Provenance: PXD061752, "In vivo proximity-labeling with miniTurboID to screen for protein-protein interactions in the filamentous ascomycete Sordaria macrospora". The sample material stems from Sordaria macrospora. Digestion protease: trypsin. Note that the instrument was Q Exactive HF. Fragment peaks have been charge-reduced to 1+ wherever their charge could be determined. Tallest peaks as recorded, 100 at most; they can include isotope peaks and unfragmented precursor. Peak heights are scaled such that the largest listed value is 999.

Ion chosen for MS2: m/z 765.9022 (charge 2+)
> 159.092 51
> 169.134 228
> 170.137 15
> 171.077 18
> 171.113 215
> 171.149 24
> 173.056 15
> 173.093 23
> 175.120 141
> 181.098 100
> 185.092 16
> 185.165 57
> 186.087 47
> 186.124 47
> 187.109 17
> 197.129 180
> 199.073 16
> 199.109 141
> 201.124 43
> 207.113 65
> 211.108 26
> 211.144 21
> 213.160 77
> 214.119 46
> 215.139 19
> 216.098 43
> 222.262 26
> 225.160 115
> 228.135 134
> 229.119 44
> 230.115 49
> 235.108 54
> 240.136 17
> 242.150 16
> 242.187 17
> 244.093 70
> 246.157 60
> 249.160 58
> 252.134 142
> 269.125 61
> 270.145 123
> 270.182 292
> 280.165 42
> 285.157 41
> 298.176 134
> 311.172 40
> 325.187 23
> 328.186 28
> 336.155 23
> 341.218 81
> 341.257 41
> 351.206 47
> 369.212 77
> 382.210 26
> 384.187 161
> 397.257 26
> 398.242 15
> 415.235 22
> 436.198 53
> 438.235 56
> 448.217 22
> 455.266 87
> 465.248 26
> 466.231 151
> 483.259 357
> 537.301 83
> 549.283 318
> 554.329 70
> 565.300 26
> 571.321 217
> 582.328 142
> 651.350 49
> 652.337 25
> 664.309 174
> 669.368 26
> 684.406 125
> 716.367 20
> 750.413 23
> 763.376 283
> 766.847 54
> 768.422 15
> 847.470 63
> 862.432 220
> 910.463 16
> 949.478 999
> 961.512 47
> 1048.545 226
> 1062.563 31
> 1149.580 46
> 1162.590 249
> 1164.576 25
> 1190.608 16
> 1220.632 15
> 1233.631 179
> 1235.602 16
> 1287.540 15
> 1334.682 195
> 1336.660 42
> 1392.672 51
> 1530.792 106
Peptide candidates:
1) SLPQGVGEQFLEAR	90%
Modified residues: none
Calculated monoisotopic mass: 1529.7838 Da
Precursor error: +3.9 ppm
Explained intensity: 36%
Bond coverage: 6 of 13
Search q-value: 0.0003
Order taken from the database: S1-L2, Q4-G5, G7-E12
Peak labels: 175.120 y1, 201.124 b2, 214.119 internal GVG, 246.157 y2, 270.182 a3, 280.165 b3-18, 285.157 internal QGV, 298.176 b3, 382.210 internal PQGV, 455.266 a5, 465.248 b5-18, 466.231 b5-17, 483.259 b5, 554.329 a6, 565.300 b6-17, 582.328 b6, 949.478 y8, 1048.545 y9, 1233.631 y11, 1530.792 precursor